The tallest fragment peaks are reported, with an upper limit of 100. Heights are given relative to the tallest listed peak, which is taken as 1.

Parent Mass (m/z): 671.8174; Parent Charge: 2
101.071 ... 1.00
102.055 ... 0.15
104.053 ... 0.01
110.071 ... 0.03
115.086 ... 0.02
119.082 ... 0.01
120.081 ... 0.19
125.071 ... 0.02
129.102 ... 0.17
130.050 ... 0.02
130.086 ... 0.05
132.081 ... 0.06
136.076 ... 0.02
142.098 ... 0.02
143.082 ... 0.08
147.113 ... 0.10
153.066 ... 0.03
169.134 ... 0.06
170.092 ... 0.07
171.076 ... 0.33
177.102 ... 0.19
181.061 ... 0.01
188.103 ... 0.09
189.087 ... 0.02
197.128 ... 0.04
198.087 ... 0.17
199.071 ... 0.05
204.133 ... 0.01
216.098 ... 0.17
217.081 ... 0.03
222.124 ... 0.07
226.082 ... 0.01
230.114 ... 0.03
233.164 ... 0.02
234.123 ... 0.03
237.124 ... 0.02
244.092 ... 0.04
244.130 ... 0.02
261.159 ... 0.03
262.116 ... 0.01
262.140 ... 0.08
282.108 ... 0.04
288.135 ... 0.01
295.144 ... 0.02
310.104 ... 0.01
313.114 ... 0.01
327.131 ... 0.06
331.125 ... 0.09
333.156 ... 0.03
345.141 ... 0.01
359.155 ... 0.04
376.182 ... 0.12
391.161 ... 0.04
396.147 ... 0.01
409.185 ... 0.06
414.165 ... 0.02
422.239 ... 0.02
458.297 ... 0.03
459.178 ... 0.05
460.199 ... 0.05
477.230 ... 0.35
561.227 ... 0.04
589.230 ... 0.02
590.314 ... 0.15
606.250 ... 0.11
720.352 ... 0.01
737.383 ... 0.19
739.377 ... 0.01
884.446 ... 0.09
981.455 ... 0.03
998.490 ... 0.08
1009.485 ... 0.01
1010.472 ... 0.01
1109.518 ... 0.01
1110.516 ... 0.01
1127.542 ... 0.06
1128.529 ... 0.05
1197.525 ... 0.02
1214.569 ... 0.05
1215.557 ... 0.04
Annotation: y1 (147.113), y2 (262.140), y3 (376.182), y4 (477.230), y5 (590.314), y6 (737.383), y7 (884.446), y8 (998.490), y9 (1127.542), y10 (1214.569), b2 (216.098), b3 (345.141), b4 (459.178), b5 (606.250), y1-H2O (129.102), y1-NH3 (130.086), y2-H2O (244.130), y3-NH3 (359.155), y4-NH3 (460.199), y6-NH3 (720.352), y8-NH3 (981.455), y9-H2O (1109.518), y9-NH3 (1110.516), b2-H2O (198.087), b3-H2O (327.131), b5-NH3 (589.230), a1 (101.071), a2 (188.103), SE-CO internal (189.087), SE-H2O internal (199.071), SE internal (217.081), EN-H2O internal (226.082), FI-CO internal (233.164), EN internal (244.092), FI internal (261.159), FF internal (295.144), SEN-H2O internal (313.114), SEN internal (331.125), ENF internal (391.161), NFF internal (409.185), immonium E (102.055), immonium F (120.081)
Likeliest peptide: [+57.0215]-ASENFFITNDK - 85%; another sequence or form - 15%
PTMs: carbamidomethylation on the N-terminus
Molecular formula: C59H87N15O21
Calculated mass: 1341.6201 Da
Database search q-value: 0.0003
Protein's organism: Helicobacter pylori
Precursor neutral mass: 1341.620 Da

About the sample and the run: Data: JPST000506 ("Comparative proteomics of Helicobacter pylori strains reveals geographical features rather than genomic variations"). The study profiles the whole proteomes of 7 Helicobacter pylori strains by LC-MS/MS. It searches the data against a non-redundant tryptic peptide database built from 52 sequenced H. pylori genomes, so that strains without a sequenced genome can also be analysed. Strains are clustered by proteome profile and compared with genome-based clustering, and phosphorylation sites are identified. Sample details: organism: Helicobacter pylori. The digestion used trypsin.